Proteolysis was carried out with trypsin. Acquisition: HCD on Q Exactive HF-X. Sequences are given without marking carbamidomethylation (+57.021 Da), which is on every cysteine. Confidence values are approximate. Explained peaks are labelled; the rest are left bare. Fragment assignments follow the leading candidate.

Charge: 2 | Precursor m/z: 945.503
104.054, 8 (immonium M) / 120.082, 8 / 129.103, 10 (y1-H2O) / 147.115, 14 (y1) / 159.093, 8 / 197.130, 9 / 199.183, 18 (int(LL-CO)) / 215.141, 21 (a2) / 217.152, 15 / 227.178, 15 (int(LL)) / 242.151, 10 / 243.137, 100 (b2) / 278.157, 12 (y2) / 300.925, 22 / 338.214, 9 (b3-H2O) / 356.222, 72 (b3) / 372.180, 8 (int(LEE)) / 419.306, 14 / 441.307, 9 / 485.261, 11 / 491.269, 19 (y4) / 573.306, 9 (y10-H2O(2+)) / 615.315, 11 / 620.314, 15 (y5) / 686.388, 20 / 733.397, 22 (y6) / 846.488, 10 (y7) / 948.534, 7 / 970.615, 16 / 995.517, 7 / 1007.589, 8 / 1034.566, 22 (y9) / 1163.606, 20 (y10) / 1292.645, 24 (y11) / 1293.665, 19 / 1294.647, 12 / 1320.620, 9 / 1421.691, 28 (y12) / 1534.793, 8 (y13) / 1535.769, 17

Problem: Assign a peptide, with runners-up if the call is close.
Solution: LELLEEESTILENVMK
Conf.: high

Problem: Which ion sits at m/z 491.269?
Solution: The annotation at m/z 491.269 is y4, which stands for the last 4 residues (NVMK), charge 1+.